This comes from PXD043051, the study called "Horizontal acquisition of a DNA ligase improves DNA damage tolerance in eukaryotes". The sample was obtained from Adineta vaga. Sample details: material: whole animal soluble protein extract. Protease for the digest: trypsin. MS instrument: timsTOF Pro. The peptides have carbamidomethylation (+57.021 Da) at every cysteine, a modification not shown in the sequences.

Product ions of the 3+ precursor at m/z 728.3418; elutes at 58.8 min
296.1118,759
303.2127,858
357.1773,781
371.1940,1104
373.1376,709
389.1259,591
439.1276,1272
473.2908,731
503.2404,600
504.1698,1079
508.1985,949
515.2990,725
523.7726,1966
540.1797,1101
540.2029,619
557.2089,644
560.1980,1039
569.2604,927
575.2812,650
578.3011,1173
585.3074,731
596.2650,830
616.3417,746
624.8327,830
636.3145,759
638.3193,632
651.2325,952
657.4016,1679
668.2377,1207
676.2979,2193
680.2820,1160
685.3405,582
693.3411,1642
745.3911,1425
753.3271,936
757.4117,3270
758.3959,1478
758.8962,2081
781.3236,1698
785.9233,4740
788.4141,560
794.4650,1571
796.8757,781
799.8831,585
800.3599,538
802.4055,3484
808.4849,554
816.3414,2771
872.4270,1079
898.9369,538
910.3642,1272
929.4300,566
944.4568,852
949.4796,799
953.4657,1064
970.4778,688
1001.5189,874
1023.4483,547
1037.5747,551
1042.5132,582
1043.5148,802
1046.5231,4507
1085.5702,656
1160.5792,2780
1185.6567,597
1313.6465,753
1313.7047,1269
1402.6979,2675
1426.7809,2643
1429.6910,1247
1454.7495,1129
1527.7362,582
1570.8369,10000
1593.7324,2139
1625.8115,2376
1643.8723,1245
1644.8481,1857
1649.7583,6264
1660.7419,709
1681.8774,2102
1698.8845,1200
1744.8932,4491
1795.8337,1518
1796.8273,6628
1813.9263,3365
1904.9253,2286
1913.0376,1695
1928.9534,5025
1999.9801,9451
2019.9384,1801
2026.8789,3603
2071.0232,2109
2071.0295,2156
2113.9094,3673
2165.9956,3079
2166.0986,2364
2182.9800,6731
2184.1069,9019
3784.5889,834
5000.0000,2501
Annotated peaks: [(303.2127, "y2"), (515.2990, "y4"), (616.3417, "y5"), (745.3911, "y6"), (802.4055, "y7"), (949.4796, "y8"), (1046.5231, "y9"), (523.7726, "y9(2+)"), (1160.5792, "y10"), (1402.6979, "y12"), (758.3959, "y13(2+)"), (1744.8932, "y15"), (1904.9253, "y16"), (2019.9384, "y17"), (439.1276, "b3"), (540.1797, "b4"), (668.2377, "b5"), (781.3236, "b6"), (910.3642, "b7"), (1023.4483, "b8"), (693.3411, "y12-17(2+)"), (1625.8115, "y14-18"), (944.4568, "y16-17(2+)"), (753.3271, "a6"), (357.1773, "internal-EIN"), (371.1940, "internal-QIE"), (758.8962, "y13(2+) 13C")]
Best match: YDCTQIEINPFGETPDKR
Est. probability: 0.99
Modifications: only the fixed ones; Bond coverage: 15 of 17; Observed mass: 2182.004 Da